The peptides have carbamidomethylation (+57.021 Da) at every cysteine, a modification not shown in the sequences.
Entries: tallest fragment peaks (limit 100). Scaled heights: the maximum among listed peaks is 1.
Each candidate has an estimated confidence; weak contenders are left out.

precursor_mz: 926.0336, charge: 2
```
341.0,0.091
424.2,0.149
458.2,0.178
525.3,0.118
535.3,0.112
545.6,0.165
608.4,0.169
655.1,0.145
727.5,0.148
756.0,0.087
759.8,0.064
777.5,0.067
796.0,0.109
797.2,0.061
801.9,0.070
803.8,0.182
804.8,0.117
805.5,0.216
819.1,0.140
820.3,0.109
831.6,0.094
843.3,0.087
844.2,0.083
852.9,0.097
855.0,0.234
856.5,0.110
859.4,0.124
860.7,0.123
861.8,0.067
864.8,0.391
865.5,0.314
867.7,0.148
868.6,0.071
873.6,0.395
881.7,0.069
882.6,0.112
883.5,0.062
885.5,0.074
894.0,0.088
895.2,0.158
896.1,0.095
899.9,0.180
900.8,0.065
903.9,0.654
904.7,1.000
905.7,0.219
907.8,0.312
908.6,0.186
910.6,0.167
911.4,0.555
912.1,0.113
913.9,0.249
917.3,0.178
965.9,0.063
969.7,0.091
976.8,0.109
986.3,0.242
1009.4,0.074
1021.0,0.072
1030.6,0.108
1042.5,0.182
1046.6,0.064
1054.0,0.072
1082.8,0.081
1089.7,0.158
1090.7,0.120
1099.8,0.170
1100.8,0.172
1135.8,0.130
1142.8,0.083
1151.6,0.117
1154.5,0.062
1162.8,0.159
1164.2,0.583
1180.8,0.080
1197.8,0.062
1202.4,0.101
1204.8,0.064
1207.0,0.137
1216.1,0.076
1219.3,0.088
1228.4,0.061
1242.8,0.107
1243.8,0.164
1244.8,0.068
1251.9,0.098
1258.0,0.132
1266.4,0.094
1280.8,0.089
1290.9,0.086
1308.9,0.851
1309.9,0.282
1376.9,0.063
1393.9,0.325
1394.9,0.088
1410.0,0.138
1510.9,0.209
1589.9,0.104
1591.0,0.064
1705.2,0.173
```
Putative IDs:
  [Carbamyl]-VVVTTPELLERIPVDK [likely, 75%]
  none of these [long shot, 25%]
Fragment annotation: 458.2 = y4; 655.1 = y11^2; 727.5 = y6; 756.0 = y13^2; 805.5 = y14^2; 856.5 = y7; 882.6 = b8; 883.5 = b8 isotope; 917.3 = prec-H2O^2; 969.7 = y8; 1082.8 = y9; 1280.8 = b11; 1308.9 = y11; 1309.9 = y11 isotope; 1376.9 = b12-NH3; 1393.9 = b12; 1394.9 = b12 isotope; 1410.0 = y12; 1510.9 = y13; 1589.9 = b14; 1591.0 = b14 isotope

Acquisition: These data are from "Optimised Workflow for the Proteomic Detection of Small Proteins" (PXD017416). The sample originates from Bacillus subtilis subsp. subtilis str. 168. The sample: strain: 168 trp+; material: cells; extract: Lys-C digest; method: LTQ Orbitrap Elite, CID. Fragmentation used: CID. Fragment masses are of low resolution, good to about 0.5 m/z.